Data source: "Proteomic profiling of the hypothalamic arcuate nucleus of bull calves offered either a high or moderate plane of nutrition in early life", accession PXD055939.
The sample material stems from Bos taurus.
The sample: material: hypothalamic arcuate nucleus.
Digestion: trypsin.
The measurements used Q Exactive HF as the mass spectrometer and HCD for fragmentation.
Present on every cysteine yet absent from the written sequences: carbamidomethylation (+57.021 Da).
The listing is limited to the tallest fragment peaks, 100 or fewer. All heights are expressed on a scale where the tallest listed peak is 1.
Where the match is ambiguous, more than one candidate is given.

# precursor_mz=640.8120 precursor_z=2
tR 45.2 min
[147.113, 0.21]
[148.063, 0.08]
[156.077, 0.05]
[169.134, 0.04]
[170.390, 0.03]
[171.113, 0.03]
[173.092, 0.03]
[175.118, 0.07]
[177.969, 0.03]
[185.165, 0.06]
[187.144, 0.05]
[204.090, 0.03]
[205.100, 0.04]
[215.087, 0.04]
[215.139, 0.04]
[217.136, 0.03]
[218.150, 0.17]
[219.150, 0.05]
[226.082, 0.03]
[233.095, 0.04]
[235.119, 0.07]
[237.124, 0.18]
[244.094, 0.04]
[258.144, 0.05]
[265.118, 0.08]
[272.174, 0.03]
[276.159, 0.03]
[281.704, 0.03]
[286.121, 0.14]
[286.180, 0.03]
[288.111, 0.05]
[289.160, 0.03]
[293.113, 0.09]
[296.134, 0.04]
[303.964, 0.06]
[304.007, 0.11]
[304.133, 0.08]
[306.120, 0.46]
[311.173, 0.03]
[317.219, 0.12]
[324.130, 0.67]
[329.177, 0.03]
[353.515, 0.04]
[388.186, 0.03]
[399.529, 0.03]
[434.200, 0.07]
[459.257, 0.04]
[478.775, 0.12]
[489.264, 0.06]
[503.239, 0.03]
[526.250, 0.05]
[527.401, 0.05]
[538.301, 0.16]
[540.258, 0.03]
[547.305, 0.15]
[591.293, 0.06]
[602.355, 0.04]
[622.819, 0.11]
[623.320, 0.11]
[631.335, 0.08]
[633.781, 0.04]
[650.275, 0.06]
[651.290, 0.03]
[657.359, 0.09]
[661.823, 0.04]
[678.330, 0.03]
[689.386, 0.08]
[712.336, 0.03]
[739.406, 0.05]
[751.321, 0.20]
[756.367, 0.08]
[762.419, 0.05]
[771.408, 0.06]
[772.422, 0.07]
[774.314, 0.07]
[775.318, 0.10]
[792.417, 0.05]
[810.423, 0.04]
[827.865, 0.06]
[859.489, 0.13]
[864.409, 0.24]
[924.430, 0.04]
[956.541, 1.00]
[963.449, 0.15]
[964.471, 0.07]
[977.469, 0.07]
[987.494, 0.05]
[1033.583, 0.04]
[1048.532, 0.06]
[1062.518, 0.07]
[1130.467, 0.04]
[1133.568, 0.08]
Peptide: MTAILTTDGSDR
Probability: 0.90
PTMs: none | Elemental formula: C51H89N15O21S | Monoisotopic mass: 1279.6078 Da | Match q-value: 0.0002 | Source protein: Ankyrin 2 (ANK2, A0AAA9T728) | Protein positions: 1564-1575 | Residues whose order the peaks leave open: M1-T2, T7-D8, G9-D11
Ion assignments: y1 = 175.118, a2 = 205.100, b2-18 = 215.087, b2 = 233.095, b3-18 = 286.121, b3 = 304.133, y4 = 434.200, y6 = 650.275, y7 = 751.321, y8 = 864.409, y10 = 1048.532